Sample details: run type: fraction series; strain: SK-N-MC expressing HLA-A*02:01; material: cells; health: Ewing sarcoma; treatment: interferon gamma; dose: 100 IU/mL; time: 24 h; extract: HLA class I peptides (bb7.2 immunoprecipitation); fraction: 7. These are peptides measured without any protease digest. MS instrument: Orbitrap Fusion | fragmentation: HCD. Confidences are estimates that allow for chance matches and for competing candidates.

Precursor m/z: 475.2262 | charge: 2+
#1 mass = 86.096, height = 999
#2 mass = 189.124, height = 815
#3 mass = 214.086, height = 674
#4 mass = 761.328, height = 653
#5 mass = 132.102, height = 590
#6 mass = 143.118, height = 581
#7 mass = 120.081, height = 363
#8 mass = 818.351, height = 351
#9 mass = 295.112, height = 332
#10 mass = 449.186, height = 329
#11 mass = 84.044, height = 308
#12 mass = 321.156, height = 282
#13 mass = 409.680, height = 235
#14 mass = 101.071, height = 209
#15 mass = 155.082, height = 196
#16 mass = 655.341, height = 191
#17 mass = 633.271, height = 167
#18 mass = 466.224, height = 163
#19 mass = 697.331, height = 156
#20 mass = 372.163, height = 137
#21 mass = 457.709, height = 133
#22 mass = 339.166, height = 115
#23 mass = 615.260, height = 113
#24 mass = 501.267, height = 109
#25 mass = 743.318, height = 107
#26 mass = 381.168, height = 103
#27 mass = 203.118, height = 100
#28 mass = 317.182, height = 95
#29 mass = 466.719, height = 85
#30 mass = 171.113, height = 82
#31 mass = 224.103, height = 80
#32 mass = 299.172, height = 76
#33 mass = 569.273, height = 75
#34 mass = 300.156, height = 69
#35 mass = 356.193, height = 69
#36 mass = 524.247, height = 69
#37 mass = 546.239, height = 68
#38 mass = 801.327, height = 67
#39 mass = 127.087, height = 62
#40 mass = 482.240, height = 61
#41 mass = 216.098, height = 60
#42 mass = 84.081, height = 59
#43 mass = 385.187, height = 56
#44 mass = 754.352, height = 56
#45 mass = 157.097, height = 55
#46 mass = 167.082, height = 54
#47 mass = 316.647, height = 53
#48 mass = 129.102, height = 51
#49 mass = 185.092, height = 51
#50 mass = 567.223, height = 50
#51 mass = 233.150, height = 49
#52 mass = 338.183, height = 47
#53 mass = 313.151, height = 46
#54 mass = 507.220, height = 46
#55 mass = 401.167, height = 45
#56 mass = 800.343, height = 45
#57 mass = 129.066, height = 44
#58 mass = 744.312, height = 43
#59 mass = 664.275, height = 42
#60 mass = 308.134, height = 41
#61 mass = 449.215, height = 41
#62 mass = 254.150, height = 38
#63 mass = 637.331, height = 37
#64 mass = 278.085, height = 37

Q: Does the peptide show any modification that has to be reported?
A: Yes, report oxidation on M2.

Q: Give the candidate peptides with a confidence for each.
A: FM(ox)PGPSQGI, probability 99%

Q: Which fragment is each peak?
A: 84.044 = imm Q-NH3, 86.096 = imm L/I, 101.071 = imm Q, 120.081 = imm F, 127.087 = internal-PG-CO, 132.102 = y1, 155.082 = internal-PG, 157.097 = internal-PS-CO, 167.082 = internal-PS-H2O, 171.113 = y2-H2O, 185.092 = internal-PS, 189.124 = y2, 216.098 = internal-SQ, 295.112 = b2, 299.172 = y3-H2O, 300.156 = y3-NH3, 313.151 = internal-PSQ, 317.182 = y3, 339.166 = internal-PGPS, 385.187 = b4-CH4SO, 449.186 = b4, 466.224 = prec-H2O++, 482.240 = b5-CH4SO, 501.267 = y5, 524.247 = internal-PGPSQG, 546.239 = b5, 569.273 = b6-CH4SO, 615.260 = b6-H2O, 633.271 = b6, 637.331 = y7-H2O, 655.341 = y7, 697.331 = b7-CH4SO, 743.318 = b7-H2O, 754.352 = b8-CH4SO, 761.328 = b7, 800.343 = b8-H2O, 801.327 = b8-NH3, 818.351 = b8

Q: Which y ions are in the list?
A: y1, y2, y3, y5 and y7.